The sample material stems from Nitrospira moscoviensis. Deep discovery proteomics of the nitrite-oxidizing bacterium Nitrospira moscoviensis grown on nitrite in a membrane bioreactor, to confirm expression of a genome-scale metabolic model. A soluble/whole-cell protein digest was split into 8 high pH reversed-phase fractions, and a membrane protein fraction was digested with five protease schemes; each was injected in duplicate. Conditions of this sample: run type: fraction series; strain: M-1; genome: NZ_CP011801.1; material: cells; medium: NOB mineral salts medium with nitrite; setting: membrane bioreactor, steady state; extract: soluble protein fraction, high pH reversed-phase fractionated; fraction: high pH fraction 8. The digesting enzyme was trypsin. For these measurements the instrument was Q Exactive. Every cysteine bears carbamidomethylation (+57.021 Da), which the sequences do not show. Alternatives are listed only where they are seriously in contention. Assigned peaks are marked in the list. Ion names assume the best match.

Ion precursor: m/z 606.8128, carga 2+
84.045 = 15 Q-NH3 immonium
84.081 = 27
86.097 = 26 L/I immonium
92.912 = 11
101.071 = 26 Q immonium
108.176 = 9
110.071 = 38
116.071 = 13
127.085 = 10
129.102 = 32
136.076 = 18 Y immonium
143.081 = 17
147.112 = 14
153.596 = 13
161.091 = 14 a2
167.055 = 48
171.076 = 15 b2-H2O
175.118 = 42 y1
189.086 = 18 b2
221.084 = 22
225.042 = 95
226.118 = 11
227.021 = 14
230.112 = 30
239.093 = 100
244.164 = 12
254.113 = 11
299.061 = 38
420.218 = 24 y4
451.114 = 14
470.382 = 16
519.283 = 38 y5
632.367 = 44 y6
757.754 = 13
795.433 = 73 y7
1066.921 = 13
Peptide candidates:
#1 STTQYLVTGSR, probability 99%
Modifications: none
Intensity explained: 36%
Protein match: Uncharacterized protein (NITMOv2_0210, A0A0K2G711)
Residues: 155-165
Precursor neutral mass: 1211.611 Da
Order not shown by the fragments: S1-T2, T3-Q4, T8-S10